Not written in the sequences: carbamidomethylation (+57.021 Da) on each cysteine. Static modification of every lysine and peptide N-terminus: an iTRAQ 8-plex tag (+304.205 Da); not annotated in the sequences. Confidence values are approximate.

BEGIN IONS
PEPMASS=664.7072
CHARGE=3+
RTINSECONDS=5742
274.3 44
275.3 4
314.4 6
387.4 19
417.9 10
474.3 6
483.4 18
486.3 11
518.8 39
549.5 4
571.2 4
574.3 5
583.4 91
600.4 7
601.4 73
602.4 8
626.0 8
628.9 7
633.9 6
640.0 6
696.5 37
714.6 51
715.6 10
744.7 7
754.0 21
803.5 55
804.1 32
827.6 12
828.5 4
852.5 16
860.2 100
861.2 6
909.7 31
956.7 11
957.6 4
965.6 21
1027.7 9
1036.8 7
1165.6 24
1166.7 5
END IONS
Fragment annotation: 274.3 y2 +VR; 387.4 y3 +L; 486.3 y4 +V; 601.4 y5 +D; 714.6 y6 +L; 827.6 y7 +I; 956.7 y8 +E; 1027.7 y9 +A; 571.2 y10²⁺ +L; 852.5 b5; 965.6 b6 +L; 483.4 b6²⁺; 1036.8 b7 +A; 518.8 b7²⁺; 1165.6 b8 +E; 583.4 b8²⁺; 640.0 b9²⁺ +I; 696.5 b10²⁺ +L; 754.0 b11²⁺ +D; 803.5 b12²⁺ +V; 860.2 b13²⁺ +L; 909.7 b14²⁺ +V; 574.3 b8-H2O²⁺; 602.4 y5+i; 715.6 y6+i; 828.5 y7+i; 957.6 y8+i; 1166.7 b8+i
Possible identities:
1) SCQTALAEILDVLVR | 99%
PTMs: only the fixed ones
Chemical formula: C79[13C]7H150N23[15N]O27S
Calculated mass: 1991.1028 Da
Precursor error: -1.5 ppm
Matched intensity: 88%
Bonds covered: 10 of 14
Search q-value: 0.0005
Measured neutral mass: 1991.100 Da

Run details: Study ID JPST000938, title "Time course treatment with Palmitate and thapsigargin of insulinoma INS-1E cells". Source species: Rattus rattus. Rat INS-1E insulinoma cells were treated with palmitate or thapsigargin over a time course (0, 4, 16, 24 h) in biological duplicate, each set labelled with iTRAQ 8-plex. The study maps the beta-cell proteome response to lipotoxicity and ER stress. Experimental condition: material: INS-1E insulinoma cells; strain: INS-1E. Peptides were produced with trypsin as the protease. Acquisition: CID on LTQ Orbitrap Velos. Fragment masses are of low resolution, good to about 0.5 m/z.